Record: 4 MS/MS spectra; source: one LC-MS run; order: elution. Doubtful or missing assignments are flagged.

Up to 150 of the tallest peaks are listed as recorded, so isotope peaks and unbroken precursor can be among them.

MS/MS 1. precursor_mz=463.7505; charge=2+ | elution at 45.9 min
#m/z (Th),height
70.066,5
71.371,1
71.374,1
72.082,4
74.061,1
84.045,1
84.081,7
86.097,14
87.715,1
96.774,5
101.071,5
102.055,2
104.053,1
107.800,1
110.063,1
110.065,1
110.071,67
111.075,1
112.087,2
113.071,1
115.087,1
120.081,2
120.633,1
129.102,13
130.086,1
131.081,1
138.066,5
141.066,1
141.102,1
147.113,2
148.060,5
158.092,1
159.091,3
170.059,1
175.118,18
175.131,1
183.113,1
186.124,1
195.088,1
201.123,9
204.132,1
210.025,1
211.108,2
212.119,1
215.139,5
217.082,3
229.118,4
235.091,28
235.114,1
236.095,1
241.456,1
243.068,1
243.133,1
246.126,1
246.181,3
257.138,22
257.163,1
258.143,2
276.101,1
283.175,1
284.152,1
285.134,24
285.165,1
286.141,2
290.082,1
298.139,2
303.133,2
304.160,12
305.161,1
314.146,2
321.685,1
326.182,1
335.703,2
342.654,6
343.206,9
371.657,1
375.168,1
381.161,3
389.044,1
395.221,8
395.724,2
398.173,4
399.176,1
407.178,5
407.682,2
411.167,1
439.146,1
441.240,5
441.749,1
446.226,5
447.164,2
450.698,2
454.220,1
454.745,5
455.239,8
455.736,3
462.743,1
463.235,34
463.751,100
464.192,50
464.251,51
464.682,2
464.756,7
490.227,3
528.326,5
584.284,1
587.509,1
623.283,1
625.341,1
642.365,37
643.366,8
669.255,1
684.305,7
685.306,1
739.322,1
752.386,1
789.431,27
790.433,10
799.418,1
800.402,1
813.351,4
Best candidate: HFNK[+57.0215]PAR
Confidence in the match: 90%
Could also be: none in contention
Fragment annotation:
175.12	y1
343.21	y3
528.33	y4
642.37	y5
321.69	y5^2
789.43	y6
395.22	y6^2
285.13	b2
584.28	b4
752.39	b6
158.09	y1-NH3
326.18	y3-NH3
625.34	y5-NH3
381.16	b3-H2O
257.14	a2
454.75	prec-H2O^2
455.24	prec-NH3^2
463.75	prec^2
283.18	int(K[+57.0215]P)
70.07	imm P
110.07	imm H
112.09	imm R-NH3
120.08	imm F
111.08	imm H iso1
258.14	a2 iso1
395.72	y6^2 iso1
455.74	prec-NH3^2 iso1
464.25	prec^2 iso1
464.76	prec^2 iso2
643.37	y5 iso1
790.43	y6 iso1

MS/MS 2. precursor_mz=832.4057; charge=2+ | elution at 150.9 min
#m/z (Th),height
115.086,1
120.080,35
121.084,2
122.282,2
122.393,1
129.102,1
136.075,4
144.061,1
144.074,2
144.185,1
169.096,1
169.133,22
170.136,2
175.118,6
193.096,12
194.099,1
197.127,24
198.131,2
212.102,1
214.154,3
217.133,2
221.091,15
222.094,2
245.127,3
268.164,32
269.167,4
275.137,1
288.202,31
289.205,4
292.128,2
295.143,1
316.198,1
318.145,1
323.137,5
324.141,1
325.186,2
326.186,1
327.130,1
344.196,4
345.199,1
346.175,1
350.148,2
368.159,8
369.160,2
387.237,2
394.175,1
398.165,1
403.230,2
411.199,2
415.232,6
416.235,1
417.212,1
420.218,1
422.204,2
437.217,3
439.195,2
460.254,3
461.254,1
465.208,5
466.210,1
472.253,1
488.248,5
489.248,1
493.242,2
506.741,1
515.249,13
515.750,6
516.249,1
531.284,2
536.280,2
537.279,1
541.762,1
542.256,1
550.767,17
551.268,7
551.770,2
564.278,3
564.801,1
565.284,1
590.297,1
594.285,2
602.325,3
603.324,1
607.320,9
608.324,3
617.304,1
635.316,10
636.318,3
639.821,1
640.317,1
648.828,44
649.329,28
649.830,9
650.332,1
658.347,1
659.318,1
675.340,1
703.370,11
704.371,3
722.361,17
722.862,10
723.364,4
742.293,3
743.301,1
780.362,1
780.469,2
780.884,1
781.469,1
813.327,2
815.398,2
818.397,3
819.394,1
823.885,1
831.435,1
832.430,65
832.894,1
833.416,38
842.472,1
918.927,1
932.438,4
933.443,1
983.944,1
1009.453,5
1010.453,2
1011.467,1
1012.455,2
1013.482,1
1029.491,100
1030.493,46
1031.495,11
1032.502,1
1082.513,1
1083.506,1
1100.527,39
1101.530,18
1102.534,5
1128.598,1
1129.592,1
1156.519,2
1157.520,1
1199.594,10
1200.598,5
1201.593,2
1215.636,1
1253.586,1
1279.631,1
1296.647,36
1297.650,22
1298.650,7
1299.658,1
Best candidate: GYFPVAPNDTAQDIR
Confidence in the match: 99%
Could also be: none in contention
Fragment annotation:
175.12	y1
288.20	y2
403.23	y3
531.28	y4
602.33	y5
703.37	y6
818.40	y7
932.44	y8
1029.49	y9
515.25	y9^2
1100.53	y10
550.77	y10^2
1199.59	y11
1296.65	y12
648.83	y12^2
722.36	y13^2
221.09	b2
368.16	b3
465.21	b4
564.28	b5
635.32	b6
1012.46	y9-NH3
506.74	y9-NH3^2
1082.51	y10-H2O
1083.51	y10-NH3
541.76	y10-H2O^2
542.26	y10-NH3^2
1279.63	y12-NH3
639.82	y12-H2O^2
640.32	y12-NH3^2
350.15	b3-H2O
617.30	b6-H2O
193.10	a2
437.22	a4
536.28	a5
607.32	a6
823.89	prec-NH3^2
169.10	int(AP)
169.13	int(PV-CO)
197.13	int(PV)
212.10	int(PN)
217.13	int(FP-CO)
245.13	int(FP)
268.16	int(PVA)
327.13	int(PND)
344.20	int(FPV)
398.17	int(APND)
415.23	int(FPVA)
594.29	int(PVAPND)
120.08	imm F
136.08	imm Y
121.08	imm F iso1
170.14	int(PV-CO) iso1
194.10	a2 iso1
198.13	int(PV) iso1
222.09	b2 iso1
269.17	int(PVA) iso1
289.21	y2 iso1
345.20	int(FPV) iso1
369.16	b3 iso1
416.24	int(FPVA) iso1
466.21	b4 iso1
515.75	y9^2 iso1
516.25	y9^2 iso2
537.28	a5 iso1
551.27	y10^2 iso1
551.77	y10^2 iso2
565.28	b5 iso1
603.32	y5 iso1
608.32	a6 iso1
636.32	b6 iso1
649.33	y12^2 iso1
649.83	y12^2 iso2
650.33	y12^2 iso3
704.37	y6 iso1
722.86	y13^2 iso1
723.36	y13^2 iso2
819.39	y7 iso1
933.44	y8 iso1
1030.49	y9 iso1
1031.50	y9 iso2
1032.50	y9 iso3
1101.53	y10 iso1
1102.53	y10 iso2
1200.60	y11 iso1
1201.59	y11 iso2
1297.65	y12 iso1
1298.65	y12 iso2
1299.66	y12 iso3

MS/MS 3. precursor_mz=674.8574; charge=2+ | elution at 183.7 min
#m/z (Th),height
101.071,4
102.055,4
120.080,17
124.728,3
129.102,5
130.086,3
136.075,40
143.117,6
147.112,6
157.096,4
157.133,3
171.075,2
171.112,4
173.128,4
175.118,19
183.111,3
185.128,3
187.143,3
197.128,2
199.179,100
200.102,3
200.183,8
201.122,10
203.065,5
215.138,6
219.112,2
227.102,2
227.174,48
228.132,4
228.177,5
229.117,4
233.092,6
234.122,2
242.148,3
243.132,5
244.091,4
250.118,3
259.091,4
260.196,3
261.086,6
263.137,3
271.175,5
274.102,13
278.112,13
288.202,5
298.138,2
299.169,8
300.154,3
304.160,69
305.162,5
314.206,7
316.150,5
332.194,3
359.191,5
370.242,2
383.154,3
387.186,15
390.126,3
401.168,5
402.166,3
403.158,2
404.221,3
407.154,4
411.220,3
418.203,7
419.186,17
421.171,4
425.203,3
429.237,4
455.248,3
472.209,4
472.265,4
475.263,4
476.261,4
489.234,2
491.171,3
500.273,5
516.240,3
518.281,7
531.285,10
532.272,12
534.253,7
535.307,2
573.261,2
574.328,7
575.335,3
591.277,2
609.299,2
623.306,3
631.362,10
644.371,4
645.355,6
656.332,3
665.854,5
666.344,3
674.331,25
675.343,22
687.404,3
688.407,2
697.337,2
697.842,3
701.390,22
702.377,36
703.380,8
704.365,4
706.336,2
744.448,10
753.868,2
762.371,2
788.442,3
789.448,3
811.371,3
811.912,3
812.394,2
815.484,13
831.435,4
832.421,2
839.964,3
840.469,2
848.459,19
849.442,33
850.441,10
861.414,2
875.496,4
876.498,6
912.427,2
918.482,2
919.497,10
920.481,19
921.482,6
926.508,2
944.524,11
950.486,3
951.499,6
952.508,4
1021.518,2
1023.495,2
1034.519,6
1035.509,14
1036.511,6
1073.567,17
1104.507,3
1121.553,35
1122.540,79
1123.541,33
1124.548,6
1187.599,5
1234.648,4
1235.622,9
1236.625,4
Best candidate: ILSDAFGLIN[+0.9840]ER
Confidence in the match: 99%
Could also be: none in contention
Fragment annotation:
175.12	y1
304.16	y2
419.19	y3
532.27	y4
645.36	y5
702.38	y6
849.44	y7
920.48	y8
1035.51	y9
1122.54	y10
1235.62	y11
227.17	b2
314.21	b3
429.24	b4
500.27	b5
704.37	b7
402.17	y3-NH3
831.44	y7-H2O
832.42	y7-NH3
411.22	b4-H2O
199.18	a2
665.85	prec-H2O^2
666.34	prec-NH3^2
143.12	int(GL-CO)
171.11	int(GL)
173.13	int(LS-CO)
183.11	int(LS-H2O)
201.12	int(LS)
203.07	int(SD)
219.11	int(AF)
229.12	int(IN[+0.9840])
274.10	int(SDA)
298.14	int(LSD-H2O)
316.15	int(LSD)
387.19	int(LSDA)
421.17	int(SDAF)
102.06	imm E
120.08	imm F
200.18	a2 iso1
228.18	b2 iso1
305.16	y2 iso1
703.38	y6 iso1
850.44	y7 iso1
921.48	y8 iso1
1036.51	y9 iso1
1123.54	y10 iso1
1124.55	y10 iso2
1236.63	y11 iso1

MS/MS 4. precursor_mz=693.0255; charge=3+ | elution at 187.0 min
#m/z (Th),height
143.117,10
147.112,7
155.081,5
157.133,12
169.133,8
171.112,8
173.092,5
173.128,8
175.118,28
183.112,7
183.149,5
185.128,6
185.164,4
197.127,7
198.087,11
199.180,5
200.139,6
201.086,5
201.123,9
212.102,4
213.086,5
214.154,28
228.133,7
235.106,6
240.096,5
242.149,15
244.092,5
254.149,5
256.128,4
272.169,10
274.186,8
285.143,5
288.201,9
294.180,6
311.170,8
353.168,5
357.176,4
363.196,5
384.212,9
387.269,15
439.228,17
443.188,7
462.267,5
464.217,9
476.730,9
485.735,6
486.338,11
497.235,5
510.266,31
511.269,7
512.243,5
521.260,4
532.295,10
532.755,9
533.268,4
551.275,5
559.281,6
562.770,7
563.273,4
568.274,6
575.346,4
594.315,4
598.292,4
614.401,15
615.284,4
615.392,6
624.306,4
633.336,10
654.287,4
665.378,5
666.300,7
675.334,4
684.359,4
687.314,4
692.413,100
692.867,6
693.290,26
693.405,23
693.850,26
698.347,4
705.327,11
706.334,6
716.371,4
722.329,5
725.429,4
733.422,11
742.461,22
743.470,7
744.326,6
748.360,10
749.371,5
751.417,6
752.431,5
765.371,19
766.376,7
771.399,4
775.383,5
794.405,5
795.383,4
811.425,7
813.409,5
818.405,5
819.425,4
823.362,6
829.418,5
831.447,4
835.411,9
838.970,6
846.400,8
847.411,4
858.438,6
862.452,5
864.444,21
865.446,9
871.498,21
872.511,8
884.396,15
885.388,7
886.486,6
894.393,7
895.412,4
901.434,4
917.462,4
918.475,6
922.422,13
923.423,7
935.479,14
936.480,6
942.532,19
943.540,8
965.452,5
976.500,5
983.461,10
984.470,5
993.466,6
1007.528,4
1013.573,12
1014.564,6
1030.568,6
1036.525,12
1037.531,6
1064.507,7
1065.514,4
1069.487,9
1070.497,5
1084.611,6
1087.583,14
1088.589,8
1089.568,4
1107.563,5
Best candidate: [+57.0215]-ALTDKEMFAAAEQQVLVR
Confidence in the match: 30%
Could also be: ALTDK[+57.0215]EMFAAAEQQVLVR (15%); ALTDKEM[+57.0215]FAAAEQQVLVR (5%)
Positional isomers that this scan does not fully resolve.
Fragment annotation, taking the likeliest candidate:
175.12	y1
274.19	y2
387.27	y3
486.34	y4
614.40	y5
742.46	y6
871.50	y7
942.53	y8
1013.57	y9
1084.61	y10
918.48	y16^2
242.15	b2
846.40	b7
993.47	b8
497.24	b8^2
1064.51	b9
532.76	b9^2
568.27	b10^2
725.43	y6-NH3
214.15	a2
818.41	a7
743.47	y6 iso1
943.54	y8 iso1
1065.51	b9 iso1

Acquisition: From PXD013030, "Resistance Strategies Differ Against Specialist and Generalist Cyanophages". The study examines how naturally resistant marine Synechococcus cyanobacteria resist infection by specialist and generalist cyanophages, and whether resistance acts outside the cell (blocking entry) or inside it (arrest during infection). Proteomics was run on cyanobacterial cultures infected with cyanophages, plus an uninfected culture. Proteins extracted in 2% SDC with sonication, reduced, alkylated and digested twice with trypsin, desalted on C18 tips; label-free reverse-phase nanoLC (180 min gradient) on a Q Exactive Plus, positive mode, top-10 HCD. Sample details: organism: Synechococcus; treatment: cyanophage infection. Enzyme: trypsin. Fragmentation = HCD.